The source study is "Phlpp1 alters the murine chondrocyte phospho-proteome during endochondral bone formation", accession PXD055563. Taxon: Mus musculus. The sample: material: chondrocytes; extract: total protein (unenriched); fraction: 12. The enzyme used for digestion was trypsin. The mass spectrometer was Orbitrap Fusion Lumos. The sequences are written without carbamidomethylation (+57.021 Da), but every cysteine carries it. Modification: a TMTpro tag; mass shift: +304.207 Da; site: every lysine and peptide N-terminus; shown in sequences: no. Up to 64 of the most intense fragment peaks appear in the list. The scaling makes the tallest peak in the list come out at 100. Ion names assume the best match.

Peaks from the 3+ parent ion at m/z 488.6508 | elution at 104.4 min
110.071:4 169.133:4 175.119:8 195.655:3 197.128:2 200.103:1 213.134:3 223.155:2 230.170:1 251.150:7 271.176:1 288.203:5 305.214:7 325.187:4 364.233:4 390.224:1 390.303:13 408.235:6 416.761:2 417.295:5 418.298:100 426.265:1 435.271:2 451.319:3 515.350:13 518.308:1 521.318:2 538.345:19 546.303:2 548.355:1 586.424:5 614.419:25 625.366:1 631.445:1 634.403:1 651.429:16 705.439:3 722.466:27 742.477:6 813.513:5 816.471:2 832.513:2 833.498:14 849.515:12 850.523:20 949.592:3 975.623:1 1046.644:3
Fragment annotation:
* 110.071 = imm(H)
* 169.133 = internal PV-CO
* 175.119 = y1
* 197.128 = internal PV
* 200.103 = internal QA
* 213.134 = y3 2+
* 223.155 = internal LH-CO
* 251.150 = internal LH
* 271.176 = y2-NH3
* 288.203 = y2
* 305.214 = cleaved tag
* 325.187 = internal PVQ
* 364.233 = internal LLH
* 390.303 = a1
* 408.235 = y3-NH3
* 418.298 = b1
* 435.271 = internal ALLH
* 515.350 = b2
* 521.318 = y4-NH3
* 538.345 = y4
* 586.424 = a3
* 614.419 = b3
* 634.403 = y5-NH3
* 651.429 = y5
* 705.439 = y6-NH3
* 722.466 = y6
* 742.477 = b4
* 813.513 = b5
* 833.498 = y7-NH3
* 850.523 = y7
* 949.592 = y8
* 1046.644 = y9
Best hit: IPVQALLHLR, very high, 99%
Cleavages seen: 9 of 9
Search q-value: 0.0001
Protein's organism: Mus musculus
Observed mass: 1462.931 Da